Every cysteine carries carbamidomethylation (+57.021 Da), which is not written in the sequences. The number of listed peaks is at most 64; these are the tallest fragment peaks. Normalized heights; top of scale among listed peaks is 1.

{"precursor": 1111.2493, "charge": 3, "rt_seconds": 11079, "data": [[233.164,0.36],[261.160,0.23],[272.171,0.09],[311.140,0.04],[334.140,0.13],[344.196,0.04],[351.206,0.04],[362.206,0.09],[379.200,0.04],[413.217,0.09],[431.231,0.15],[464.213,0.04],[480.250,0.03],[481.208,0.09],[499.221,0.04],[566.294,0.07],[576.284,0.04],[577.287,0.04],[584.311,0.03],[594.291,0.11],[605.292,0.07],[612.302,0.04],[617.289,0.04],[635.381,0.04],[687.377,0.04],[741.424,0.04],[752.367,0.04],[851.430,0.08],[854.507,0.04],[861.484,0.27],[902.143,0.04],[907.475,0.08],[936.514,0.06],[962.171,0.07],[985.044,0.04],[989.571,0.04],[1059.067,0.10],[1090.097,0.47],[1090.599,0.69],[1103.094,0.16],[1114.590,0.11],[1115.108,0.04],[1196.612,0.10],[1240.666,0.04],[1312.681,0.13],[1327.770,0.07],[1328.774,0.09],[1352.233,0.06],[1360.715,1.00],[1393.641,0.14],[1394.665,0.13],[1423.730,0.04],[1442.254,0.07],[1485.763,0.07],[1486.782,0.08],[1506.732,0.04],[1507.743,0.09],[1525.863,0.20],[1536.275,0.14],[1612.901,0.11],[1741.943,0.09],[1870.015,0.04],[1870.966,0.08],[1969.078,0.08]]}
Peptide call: FITSYPGSSYIFVQESPTPQIKPEYLALR (0.99)
Error: +2.5 ppm; Matched intensity: 48%; Cleavages seen: 14 of 28; Protein match: Polynucleotide 5'-hydroxyl-kinase NOL9 (NOL9, Q5SY16); Position in protein: 234-262; Observed mass: 3330.726 Da
Ion assignments: 233.164: a2, 261.160: b2, 344.196: b3-H2O, 362.206: b3, 431.231: b4-H2O, 594.291: b5-H2O, 605.292: int PGSSYI, 612.302: b5, 635.381: y5, 861.484: y7, 985.044: y17(2+), 989.571: y8, 1115.108: y19(2+), 1327.770: y11, 1328.774: y11 isotope, 1360.715: y24(2+), 1442.254: y25(2+), 1485.763: y26(2+), 1525.863: y13, 1536.275: y27(2+), 1612.901: y14, 1741.943: y15, 1870.015: y16, 1969.078: y17

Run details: The analysed material came from Homo sapiens. Experimental condition: strain: LoVo. MS/MS fragmentation: HCD.